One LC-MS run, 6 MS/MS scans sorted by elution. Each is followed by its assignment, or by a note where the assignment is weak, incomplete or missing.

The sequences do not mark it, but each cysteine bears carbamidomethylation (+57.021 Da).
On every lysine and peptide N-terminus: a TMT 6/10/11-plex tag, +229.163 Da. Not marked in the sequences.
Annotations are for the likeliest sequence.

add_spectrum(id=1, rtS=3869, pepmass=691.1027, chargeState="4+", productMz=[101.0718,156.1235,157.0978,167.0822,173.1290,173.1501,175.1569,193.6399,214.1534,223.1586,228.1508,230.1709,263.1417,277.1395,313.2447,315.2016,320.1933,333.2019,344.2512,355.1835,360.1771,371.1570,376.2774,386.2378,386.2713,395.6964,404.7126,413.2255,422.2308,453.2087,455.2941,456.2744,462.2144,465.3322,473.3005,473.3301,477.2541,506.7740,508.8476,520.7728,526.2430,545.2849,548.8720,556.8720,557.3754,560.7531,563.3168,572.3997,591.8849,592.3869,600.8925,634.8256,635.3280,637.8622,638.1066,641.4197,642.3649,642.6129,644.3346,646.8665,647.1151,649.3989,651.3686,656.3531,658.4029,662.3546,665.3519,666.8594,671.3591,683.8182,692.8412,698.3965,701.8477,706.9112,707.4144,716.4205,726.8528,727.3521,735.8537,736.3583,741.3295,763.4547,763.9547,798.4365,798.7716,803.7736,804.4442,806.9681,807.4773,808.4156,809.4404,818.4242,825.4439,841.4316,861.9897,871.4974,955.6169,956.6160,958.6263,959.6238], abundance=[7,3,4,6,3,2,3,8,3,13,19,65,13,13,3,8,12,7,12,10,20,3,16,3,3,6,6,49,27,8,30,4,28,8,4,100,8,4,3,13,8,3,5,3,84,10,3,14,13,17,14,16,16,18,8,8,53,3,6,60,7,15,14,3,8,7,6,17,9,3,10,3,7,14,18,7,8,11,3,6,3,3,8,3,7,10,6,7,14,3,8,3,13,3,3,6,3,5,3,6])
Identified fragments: immonium Q 101.0718 | b1++ 193.6399 | b2-H3PO4++ 228.1508 | intact tag 230.1709 | b2++ 277.1395 | b4-H3PO4++ 320.1933 | b4-H2O++ 360.1771 | int PSAD 371.1570 | y1 376.2774 | b1 386.2713 | b5-H2O++ 395.6964 | b6-H3PO4++ 413.2255 | b6-H2O++ 453.2087 | b2-H3PO4 455.2941 | b6++ 462.2144 | y4++ 465.3322 | y2 473.3301 | b7-H3PO4++ 477.2541 | y5++ 508.8476 | b8-H3PO4++ 520.7728 | b7++ 526.2430 | y6++ 557.3754 | b8-H2O++ 560.7531 | y3 572.3997 | y7-H3PO4++ 591.8849 | y7-H3PO4++ M+1 592.3869 | b10-H3PO4++ 634.8256 | b10-H3PO4++ M+1 635.3280 | int PSKV 641.4197 | y8-H3PO4++ 649.3989 | b10++ 683.8182 | y9-H3PO4++ 706.9112 | y9-H3PO4++ M+1 707.4144 | b11++ 741.3295 | y10-H3PO4++ 763.4547 | y11-H3PO4++ 806.9681 | b6-H3PO4 825.4439
Proposed peptides:
- RS[Phospho]PSADQSLDDS[Phospho]PSKVPK, 0.85
- RSPS[Phospho]ADQSLDDS[Phospho]PSKVPK, 0.10
Positional isomers that this scan does not fully resolve.
Mods: phosphorylation on S2 and phosphorylation on S12 | Theoretical neutral mass: 2760.3705 Da | Residues the ladder does not order: P3-D6, S8-D10

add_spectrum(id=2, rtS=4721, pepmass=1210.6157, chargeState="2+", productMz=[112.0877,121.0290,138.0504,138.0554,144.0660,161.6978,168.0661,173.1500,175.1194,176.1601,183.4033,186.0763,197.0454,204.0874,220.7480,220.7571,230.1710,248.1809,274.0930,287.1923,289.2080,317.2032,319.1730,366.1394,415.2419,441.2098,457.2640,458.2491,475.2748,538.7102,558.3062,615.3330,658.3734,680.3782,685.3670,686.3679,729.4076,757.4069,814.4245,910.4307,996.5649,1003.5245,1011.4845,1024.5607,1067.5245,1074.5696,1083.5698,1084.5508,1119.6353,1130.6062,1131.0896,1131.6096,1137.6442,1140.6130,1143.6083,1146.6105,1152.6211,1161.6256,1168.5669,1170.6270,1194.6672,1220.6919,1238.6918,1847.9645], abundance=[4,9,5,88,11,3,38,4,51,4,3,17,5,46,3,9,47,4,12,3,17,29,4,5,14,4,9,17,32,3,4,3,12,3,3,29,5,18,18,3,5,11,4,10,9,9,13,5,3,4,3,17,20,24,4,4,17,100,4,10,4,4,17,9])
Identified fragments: immonium R-NH3 112.0877 | y1 175.1194 | intact tag 230.1710 | a1 289.2080 | b1 317.2032 | int PSGGAA 441.2098 | y4-H2O 457.2640 | y4-NH3 458.2491 | y4 475.2748 | b4 558.3062 | b5 615.3330 | a6 658.3734 | y6-H2O 685.3670 | b6 686.3679 | a7 729.4076 | b7 757.4069 | b8 814.4245 | a10 996.5649 | y21-H3PO4++ 1003.5245 | b10 1024.5607 | b21-H3PO4++ 1074.5696 | y10-H3PO4 1084.5508 | b11-H2O 1119.6353 | b11 1137.6442 | prec-H3PO4++ 1161.6256 | b12-H2O 1220.6919 | b12 1238.6918 | b18-H3PO4 1847.9645
Proposed peptides:
- SPSGGAAGPLLTPSQS[Phospho]LDGSRR, 0.50
- SPSGGAAGPLLTPS[Phospho]QSLDGSRR, 0.45
Positional isomers that this scan does not fully resolve.

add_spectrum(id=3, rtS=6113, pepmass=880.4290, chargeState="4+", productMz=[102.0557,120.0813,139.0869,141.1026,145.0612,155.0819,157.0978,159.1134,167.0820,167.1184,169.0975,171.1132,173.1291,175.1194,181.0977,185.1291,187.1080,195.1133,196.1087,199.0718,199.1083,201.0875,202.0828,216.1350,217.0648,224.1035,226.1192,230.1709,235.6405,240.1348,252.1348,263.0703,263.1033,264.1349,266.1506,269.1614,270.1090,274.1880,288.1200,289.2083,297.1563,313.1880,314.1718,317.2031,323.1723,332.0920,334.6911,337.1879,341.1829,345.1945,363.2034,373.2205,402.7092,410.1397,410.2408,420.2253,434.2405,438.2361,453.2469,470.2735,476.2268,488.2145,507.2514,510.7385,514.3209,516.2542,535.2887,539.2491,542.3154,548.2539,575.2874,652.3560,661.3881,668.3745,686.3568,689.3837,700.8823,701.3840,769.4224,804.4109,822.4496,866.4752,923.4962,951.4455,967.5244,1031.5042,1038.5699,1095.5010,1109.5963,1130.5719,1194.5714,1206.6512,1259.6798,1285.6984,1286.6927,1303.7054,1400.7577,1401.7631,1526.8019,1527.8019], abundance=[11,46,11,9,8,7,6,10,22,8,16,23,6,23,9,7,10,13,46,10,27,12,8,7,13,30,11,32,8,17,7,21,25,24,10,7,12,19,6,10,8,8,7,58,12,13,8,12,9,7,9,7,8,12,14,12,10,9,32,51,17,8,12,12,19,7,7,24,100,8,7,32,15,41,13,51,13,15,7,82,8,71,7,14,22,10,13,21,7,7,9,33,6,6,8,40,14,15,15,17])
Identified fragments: immonium E 102.0557 | immonium F 120.0813 | int PA-CO 141.1026 | int SG 145.0612 | int PG 155.0819 | int GV 157.0978 | int SV-CO 159.1134 | int PP-CO 167.1184 | int PA 169.0975 | int TP-CO 171.1132 | y1 175.1194 | int TP-H2O 181.0977 | int LA 185.1291 | int SV 187.1080 | int PP 195.1133 | int TP 199.1083 | int AE 201.0875 | int GGS 202.0828 | int PGA 226.1192 | intact tag 230.1709 | y4++ 235.6405 | int PAA 240.1348 | int DM[Oxidation] 263.0703 | int FD 263.1033 | int PPA 266.1506 | int AES-H2O 270.1090 | int AES 288.1200 | a1 289.2083 | int LAE 314.1718 | b1 317.2031 | y6++ 334.6911 | int PPAA 337.1879 | int PAAT 341.1829 | int PPPA 363.2034 | y3 373.2205 | int FDM[Oxidation] 410.1397 | int PPPAA 434.2405 | int PPAAT 438.2361 | y4-NH3 453.2469 | y4 470.2735 | int PGAFD 488.2145 | a4 514.3209 | int PPPAAT 535.2887 | b4 542.3154 | y13++ 652.3560 | a5 661.3881 | y6 668.3745 | b5 689.3837 | y14++ 700.8823 | y14++ M+1 701.3840 | y7 769.4224 | b6 804.4109 | y8 866.4752 | b7 951.4455 | y9 967.5244 | b9-CH4SO 1031.5042 | y10 1038.5699 | b9 1095.5010 | y11 1109.5963 | b10-CH4SO 1130.5719 | b10 1194.5714 | y12 1206.6512 | y13-H2O 1285.6984 | y13-H2O M+1 1286.6927 | y13 1303.7054 | y14 1400.7577 | y14 M+1 1401.7631 | y16-H3PO4 1526.8019 | y16-H3PO4 M+1 1527.8019
Proposed peptides:
- SPGAFDM[Oxidation]SGVGGSLAESVGS[Phospho]PPPAATPTPTPPTR, 0.60
- SPGAFDM[Oxidation]SGVGGS[Phospho]LAESVGSPPPAATPTPTPPTR, 0.30
- SPGAFDM[Oxidation]SGVGGSLAES[Phospho]VGSPPPAATPTPTPPTR, 0.10
Positional isomers that this scan does not fully resolve.

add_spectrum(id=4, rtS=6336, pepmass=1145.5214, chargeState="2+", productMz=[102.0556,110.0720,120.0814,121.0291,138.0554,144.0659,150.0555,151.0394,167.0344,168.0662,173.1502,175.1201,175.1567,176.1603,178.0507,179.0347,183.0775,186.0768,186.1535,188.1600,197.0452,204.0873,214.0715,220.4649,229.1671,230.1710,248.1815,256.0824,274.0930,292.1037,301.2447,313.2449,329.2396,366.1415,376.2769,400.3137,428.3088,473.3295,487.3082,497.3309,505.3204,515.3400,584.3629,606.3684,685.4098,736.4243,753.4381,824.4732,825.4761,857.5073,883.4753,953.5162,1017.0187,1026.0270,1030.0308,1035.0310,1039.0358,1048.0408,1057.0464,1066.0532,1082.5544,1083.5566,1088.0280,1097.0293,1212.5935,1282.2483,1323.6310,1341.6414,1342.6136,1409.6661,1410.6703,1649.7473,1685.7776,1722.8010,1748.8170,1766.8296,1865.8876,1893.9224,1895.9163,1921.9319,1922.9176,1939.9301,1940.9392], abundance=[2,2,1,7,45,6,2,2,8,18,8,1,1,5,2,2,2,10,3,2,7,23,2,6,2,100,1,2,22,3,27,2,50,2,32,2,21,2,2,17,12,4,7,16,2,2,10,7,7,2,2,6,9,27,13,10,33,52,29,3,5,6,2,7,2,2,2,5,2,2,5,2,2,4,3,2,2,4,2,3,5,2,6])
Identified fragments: immonium E 102.0556 | immonium F 120.0814 | intact tag 230.1710 | a1 301.2447 | b1 329.2396 | y1 376.2769 | a2 400.3137 | b2 428.3088 | y2-H2O 487.3082 | b3-H2O 497.3309 | y2 505.3204 | b3 515.3400 | b4-H3PO4 584.3629 | y3 606.3684 | b5-H3PO4 685.4098 | y4 753.4381 | y5 824.4732 | y5 M+1 825.4761 | y6 953.5162 | y7 1082.5544 | y7 M+1 1083.5566 | y9-NH3 1323.6310 | y10-H3PO4 1409.6661
Proposed peptides:
- VVSS[Phospho]TS[Phospho]EEEEAFTEK, 0.65
- VVSST[Phospho]S[Phospho]EEEEAFTEK, 0.20
- VVS[Phospho]STS[Phospho]EEEEAFTEK, 0.10
Positional isomers that this scan does not fully resolve.

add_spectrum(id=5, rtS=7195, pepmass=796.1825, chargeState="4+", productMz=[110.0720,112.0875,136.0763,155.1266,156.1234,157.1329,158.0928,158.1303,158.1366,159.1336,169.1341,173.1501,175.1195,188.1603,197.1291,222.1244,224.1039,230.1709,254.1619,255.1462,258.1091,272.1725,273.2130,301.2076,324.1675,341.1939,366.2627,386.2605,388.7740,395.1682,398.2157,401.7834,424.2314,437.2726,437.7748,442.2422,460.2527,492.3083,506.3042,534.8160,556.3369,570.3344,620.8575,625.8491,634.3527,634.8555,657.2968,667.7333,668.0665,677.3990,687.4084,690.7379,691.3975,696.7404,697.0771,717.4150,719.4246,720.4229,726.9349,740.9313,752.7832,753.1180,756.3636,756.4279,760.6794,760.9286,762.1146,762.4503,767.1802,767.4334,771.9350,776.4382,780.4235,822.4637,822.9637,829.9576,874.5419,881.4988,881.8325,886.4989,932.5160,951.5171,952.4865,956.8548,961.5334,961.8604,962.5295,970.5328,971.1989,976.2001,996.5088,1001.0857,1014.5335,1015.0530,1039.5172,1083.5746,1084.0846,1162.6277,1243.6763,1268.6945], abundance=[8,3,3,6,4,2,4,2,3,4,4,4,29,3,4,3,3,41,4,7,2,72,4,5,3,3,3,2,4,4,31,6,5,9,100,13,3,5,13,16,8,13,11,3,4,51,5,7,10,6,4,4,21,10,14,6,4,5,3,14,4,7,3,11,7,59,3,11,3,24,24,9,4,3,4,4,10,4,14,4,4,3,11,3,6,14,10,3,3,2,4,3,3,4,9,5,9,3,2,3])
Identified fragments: immonium H 110.0720 | immonium R-NH3 112.0875 | immonium Y 136.0763 | y1-NH3 158.0928 | int PV-CO 169.1341 | y1 175.1195 | int PV 197.1291 | intact tag 230.1709 | y2-H2O 254.1619 | y2-NH3 255.1462 | int GAE 258.1091 | y2 272.1725 | a1 273.2130 | b1 301.2076 | y3-H3PO4 341.1939 | int HGAE 395.1682 | b4++ 437.7748 | y4-H3PO4 442.2422 | b5++ 506.3042 | b6++ 534.8160 | b7++ 570.3344 | b8-H2O++ 625.8491 | b8++ 634.8555 | b12+++ 667.7333 | b12+++ M+1 668.0665 | b9++ 691.3975 | b13+++ 696.7404 | b13+++ M+1 697.0771 | b10++ 740.9313 | b15+++ 762.1146 | b11++ 822.4637 | b11++ M+1 822.9637 | b4 874.5419 | b19+++ 881.4988 | y10-H3PO4 996.5088 | b12++ 1001.0857 | b8 1268.6945
Proposed peptides:
- AKTDHGAEIVYKSPVVSGDTS[Phospho]PR, 0.80
- AKTDHGAEIVYKS[Phospho]PVVSGDTSPR, 0.10
Positional isomers that this scan does not fully resolve.

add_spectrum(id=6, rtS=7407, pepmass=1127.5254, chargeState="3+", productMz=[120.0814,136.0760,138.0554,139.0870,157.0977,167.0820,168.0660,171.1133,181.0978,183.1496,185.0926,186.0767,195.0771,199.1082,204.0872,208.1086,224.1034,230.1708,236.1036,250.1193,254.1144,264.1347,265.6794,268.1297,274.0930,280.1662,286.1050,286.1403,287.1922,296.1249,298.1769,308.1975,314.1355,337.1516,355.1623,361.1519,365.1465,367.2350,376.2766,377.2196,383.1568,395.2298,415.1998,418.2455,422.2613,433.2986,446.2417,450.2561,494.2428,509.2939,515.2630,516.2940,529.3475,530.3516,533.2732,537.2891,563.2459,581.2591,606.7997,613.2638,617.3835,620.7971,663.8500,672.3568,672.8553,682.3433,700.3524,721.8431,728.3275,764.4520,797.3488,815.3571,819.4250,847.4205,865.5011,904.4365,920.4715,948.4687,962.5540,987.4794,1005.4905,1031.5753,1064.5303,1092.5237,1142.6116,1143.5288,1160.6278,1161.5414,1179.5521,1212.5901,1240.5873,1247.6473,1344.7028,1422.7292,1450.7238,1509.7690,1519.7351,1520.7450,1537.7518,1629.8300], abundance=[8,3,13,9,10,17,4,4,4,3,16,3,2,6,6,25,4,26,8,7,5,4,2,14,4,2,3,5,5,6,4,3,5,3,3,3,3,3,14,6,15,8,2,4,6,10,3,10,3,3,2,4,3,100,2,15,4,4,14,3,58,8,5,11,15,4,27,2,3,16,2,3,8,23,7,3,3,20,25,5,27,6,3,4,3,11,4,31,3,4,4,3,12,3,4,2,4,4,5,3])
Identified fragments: immonium F 120.0814 | immonium Y 136.0760 | int SP-CO 157.0977 | int SP-H2O 167.0820 | int TP-CO 171.1133 | int TP-H2O 181.0978 | int SP 185.0926 | int TP 199.1082 | intact tag 230.1708 | y3++ 265.6794 | int PST-H2O 268.1297 | int PST 286.1403 | b1 287.1922 | int PSE-H2O 296.1249 | int PPL 308.1975 | int PSE 314.1355 | y1 376.2766 | int SPPL 395.2298 | a2 422.2613 | y2 433.2986 | b2 450.2561 | a3 509.2939 | y8-H3PO4++ 516.2940 | y3 530.3516 | b3 537.2891 | y4 617.3835 | y9-H2O++ 620.7971 | a4 672.3568 | y11-H3PO4++ 672.8553 | b4-H2O 682.3433 | b4 700.3524 | y11++ 721.8431 | y5 764.4520 | a5 819.4250 | b5 847.4205 | y6 865.5011 | a6 920.4715 | b6 948.4687 | y7 962.5540 | b7-H2O 987.4794 | b7 1005.4905 | y8-H3PO4 1031.5753 | a8 1064.5303 | b8 1092.5237 | y9-H3PO4 1160.6278 | b9-H2O 1161.5414 | b9 1179.5521 | y9-H2O 1240.5873 | y10-H3PO4 1247.6473 | y11-H3PO4 1344.7028 | y14-H3PO4 1629.8300
Proposed peptides:
- GYSYFTGSSPPLS[Phospho]PSTPSES[Phospho]PTFSPGK, 0.65
- GYSYFTGSS[Phospho]PPLSPSTPSES[Phospho]PTFSPGK, 0.20
- GYSYFTGSSPPLSPST[Phospho]PSES[Phospho]PTFSPGK, 0.10
Positional isomers that this scan does not fully resolve.

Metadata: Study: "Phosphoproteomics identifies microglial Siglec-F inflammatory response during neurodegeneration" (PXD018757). The analysed material came from Mus musculus. Conditions of this sample: method: TMT labelled, phosphopeptide enrichment, LC-MS/MS. Digestion of the proteins employed trypsin. Tandem mass spectra were obtained by HCD.